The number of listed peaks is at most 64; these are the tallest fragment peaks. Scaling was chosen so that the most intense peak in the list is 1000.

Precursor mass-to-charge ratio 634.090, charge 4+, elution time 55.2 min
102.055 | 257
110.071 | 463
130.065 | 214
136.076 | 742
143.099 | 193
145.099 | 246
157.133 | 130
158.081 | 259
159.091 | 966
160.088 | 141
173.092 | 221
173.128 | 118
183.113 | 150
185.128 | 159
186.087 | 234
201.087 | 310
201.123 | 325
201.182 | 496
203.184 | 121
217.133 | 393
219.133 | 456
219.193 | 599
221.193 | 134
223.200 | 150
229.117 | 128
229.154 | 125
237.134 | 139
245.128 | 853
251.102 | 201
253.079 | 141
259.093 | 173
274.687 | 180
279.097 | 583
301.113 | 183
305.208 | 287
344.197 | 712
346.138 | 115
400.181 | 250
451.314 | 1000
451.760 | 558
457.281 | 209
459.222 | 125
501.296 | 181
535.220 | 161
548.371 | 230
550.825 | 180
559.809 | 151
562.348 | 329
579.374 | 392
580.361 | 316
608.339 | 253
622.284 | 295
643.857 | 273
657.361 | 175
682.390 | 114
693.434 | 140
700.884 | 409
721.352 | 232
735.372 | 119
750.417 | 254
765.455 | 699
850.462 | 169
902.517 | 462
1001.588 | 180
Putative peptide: YDVPFVLAEVNADVVHWQK[iTRAQ8plex]
Confidence: 99%
Next best: none in contention
Modified residues: an iTRAQ 8-plex tag on K19
Molecular formula: C112[13C]7H177N28[15N]O32
Monoisotopic mass: 2532.3320 Da
Share of listed intensity explained: 71%
Cleavages seen: 14 of 18
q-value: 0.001
Order not shown by the fragments: Y1-D2, V3-F5, A8-E9
Assignments: y1 at 451.31; y2 at 579.37; y3 at 765.46; y4 at 902.52; y4 2+ at 451.76; y5 at 1001.59; y5 2+ at 501.30; y6 2+ at 550.83; y7 2+ at 608.34; y8 2+ at 643.86; y9 2+ at 700.88; y10 2+ at 750.42; y12 2+ at 850.46; b2 at 279.10; b5 at 622.28; b6 at 721.35; y2-NH3 at 562.35; a2 at 251.10; LA-CO internal at 157.13; AE-CO internal at 173.09; LA internal at 185.13; NA internal at 186.09; AE internal at 201.09; EV-CO internal at 201.12; PF-CO internal at 217.13; EV internal at 229.12; VH internal at 237.13; PF internal at 245.13; NAD internal at 301.11; VPF internal at 344.20; VNAD internal at 400.18; PFVL internal at 457.28; DVPF internal at 459.22; PFVLAE internal at 657.36; immonium E at 102.06; immonium H at 110.07; immonium Y at 136.08; immonium W at 159.09

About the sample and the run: Sample from Penaeus vannamei. Sample conditions: material: hepatopancreas; treatment: white spot syndrome virus infection; time: 12 h post infection. Enzyme: trypsin. Measurements were performed with Q Exactive HF as the instrument.